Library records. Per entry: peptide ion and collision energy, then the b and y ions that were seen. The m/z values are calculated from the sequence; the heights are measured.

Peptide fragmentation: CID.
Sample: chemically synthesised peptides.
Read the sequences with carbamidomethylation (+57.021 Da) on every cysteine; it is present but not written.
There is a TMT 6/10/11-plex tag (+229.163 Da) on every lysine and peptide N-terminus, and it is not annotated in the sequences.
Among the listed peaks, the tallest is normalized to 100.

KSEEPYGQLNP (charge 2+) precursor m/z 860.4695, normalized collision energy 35
peak 587.428 2.0 b1
peak 596.834 3.0 b6^2
peak 625.345 3.0 b7^2
peak 674.460 2.0 b2
peak 689.374 37.0 b8^2
peak 691.341 1.0 y6
peak 745.916 32.0 b9^2
peak 788.394 11.0 y7
peak 802.938 100.0 b10^2
peak 803.503 74.0 b3
peak 932.545 10.0 b4
peak 1192.661 3.0 b6
peak 1249.683 2.0 b7
peak 1377.741 3.0 b8
peak 1490.826 3.0 b9

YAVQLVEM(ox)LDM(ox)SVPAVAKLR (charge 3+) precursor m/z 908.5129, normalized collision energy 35
peak 464.271 6.2 b2
peak 492.332 18.8 y7^2
peak 563.339 12.5 b3
peak 658.900 18.8 y10^2
peak 691.398 25.0 b4
peak 716.498 12.5 y4
peak 804.482 50.0 b5
peak 815.566 6.2 y5
peak 846.473 12.5 y13^2
peak 886.604 31.2 y6
peak 983.656 100.0 y7
peak 1017.070 6.2 y16^2
peak 1032.593 25.0 b7
peak 1081.100 6.2 y17^2
peak 1082.725 6.2 y8
peak 1169.757 6.2 y9
peak 1179.628 6.2 b8
peak 1407.739 12.5 b10

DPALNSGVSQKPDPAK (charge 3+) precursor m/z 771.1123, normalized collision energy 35
peak 345.197 11.0 b1
peak 376.276 9.0 y1
peak 447.313 1.0 y2
peak 513.287 2.0 b3
peak 544.366 56.0 y3
peak 557.355 2.0 y6^2
peak 621.385 2.0 y7^2
peak 626.371 3.0 b4
peak 659.393 1.0 y4
peak 664.901 4.0 y8^2
peak 740.414 3.0 b5
peak 742.945 2.0 y10^2
peak 756.445 12.0 y5
peak 778.446 8.0 b11^2
peak 786.461 2.0 y11^2
peak 827.446 2.0 b6
peak 843.483 3.0 y12^2
peak 884.468 100.0 b7
peak 900.025 2.0 y13^2
peak 968.531 2.0 b15^2
peak 983.536 16.0 b8
peak 1070.568 3.0 b9
peak 1198.627 2.0 b10

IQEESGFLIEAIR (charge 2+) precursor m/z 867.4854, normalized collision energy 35
peak 288.203 6.0 y2
peak 343.254 55.0 b1
peak 359.240 80.0 y3
peak 431.263 3.0 y7^2
peak 459.774 6.0 y8^2
peak 471.313 31.0 b2
peak 488.283 11.0 y4
peak 503.290 5.0 y9^2
peak 600.355 57.0 b3
peak 601.367 27.0 y5
peak 714.451 22.0 y6
peak 729.398 62.0 b4
peak 816.430 46.0 b5
peak 861.519 3.0 y7
peak 873.452 23.0 b6
peak 918.541 39.0 y8
peak 1005.573 71.0 y9
peak 1020.520 55.0 b7
peak 1133.604 74.0 b8
peak 1134.615 100.0 y10
peak 1246.688 46.0 b9
peak 1263.658 36.0 y11
peak 1375.731 80.0 b10
peak 1391.717 69.0 y12
peak 1446.768 31.0 b11
peak 1559.852 33.0 b12

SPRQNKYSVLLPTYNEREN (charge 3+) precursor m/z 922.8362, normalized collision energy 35
peak 317.202 1.0 b1
peak 418.204 2.0 y3
peak 511.731 2.0 y8^2
peak 570.356 2.0 b3
peak 585.361 4.0 b6^2
peak 661.290 1.0 y5
peak 666.893 4.0 b7^2
peak 698.415 1.0 b4
peak 710.409 10.0 b8^2
peak 759.943 36.0 b9^2
peak 799.396 1.0 y13^2
peak 812.458 5.0 b5
peak 816.485 83.0 b10^2
peak 824.353 3.0 y6
peak 873.027 100.0 b11^2
peak 972.078 3.0 b13^2
peak 978.025 1.0 y14^2
peak 1022.454 39.0 y8
peak 1053.609 2.0 b14^2
peak 1099.076 1.0 y16^2
peak 1110.631 5.0 b15^2
peak 1135.538 8.0 y9
peak 1175.152 14.0 b16^2
peak 1177.127 1.0 y17^2
peak 1225.653 3.0 y18^2
peak 1248.622 7.0 y10
peak 1253.203 1.0 b17^2
peak 1347.690 2.0 y11
peak 1434.722 2.0 y12
peak 1745.047 2.0 b11

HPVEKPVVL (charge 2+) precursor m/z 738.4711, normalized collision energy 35
peak 231.170 1.0 y2
peak 367.229 47.0 b1
peak 427.292 1.0 y4
peak 525.329 24.0 b5^2
peak 555.360 2.0 y8^2
peak 563.350 4.0 b3
peak 573.855 3.0 b6^2
peak 623.390 27.0 b7^2
peak 672.924 38.0 b8^2
peak 692.393 10.0 b4
peak 784.549 13.0 y5
peak 913.592 6.0 y6
peak 1012.660 3.0 y7
peak 1049.651 4.0 b5
peak 1109.713 100.0 y8